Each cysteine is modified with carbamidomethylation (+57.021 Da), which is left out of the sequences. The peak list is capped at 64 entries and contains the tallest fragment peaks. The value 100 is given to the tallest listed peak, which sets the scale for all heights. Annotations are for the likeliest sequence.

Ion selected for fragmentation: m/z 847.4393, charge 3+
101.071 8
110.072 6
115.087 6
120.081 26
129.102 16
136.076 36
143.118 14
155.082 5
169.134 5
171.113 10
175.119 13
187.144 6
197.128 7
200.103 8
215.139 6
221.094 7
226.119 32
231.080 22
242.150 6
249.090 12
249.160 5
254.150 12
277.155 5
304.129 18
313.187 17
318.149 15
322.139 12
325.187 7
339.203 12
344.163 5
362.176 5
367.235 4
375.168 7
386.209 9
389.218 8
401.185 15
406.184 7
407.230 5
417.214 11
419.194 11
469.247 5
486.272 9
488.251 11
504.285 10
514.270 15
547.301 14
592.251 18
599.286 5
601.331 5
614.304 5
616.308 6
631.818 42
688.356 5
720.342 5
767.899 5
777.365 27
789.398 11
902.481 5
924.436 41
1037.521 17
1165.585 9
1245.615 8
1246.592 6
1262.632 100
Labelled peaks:
175.119	y1 +R
406.184	y3 +CA
592.251	y5 +GE
720.342	y6 +K
777.365	y7 +G
924.436	y8 +F
1037.521	y9 +I
1262.632	y11 +PQ
631.818	y11^2
688.356	y12^2 +I
171.113	b2 +GL
318.149	b3 +M[+15.9949]
419.194	b4 +T
1165.585	b11
1245.615	y11-NH3
254.150	b3-CH4SO
401.185	b4-H2O
514.270	b5-H2O
143.118	a2
187.144	internal TL-CO
197.128	internal TL-H2O
200.103	internal QA
215.139	internal TL
221.094	internal YG
226.119	internal PQ
231.080	internal M[+15.9949]T-H2O
242.150	internal LQ
249.090	internal M[+15.9949]T
249.160	internal LY-CO
277.155	internal LY
304.129	internal YGT-H2O
313.187	internal LQA
322.139	internal YGT
339.203	internal IPQ
344.163	internal LM[+15.9949]T-H2O
362.176	internal LM[+15.9949]T
389.218	internal QIF
486.272	internal PQIF
101.071	Q immonium
120.081	F immonium
136.076	Y immonium
Peptide: GLM[+15.9949]TLQALYGTIPQIFGKGECAR 0.99
Modifications: oxidation on M3
Elemental formula: C112H182N30O33S2
Error: +1.3 ppm
Source protein: Vacuolar protein sorting-associated protein 33A (VPS33A, Q96AX1)
Protein positions: 178-200
Species: Homo sapiens

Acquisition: Sample: Homo sapiens. The sample: material: primary fibroblasts; treatment: untreated control; extract: nuclear protein fraction; method: LC-MS/MS Q Exactive, data-dependent, label-free. Proteolytic enzyme: trypsin. Fragmented using HCD.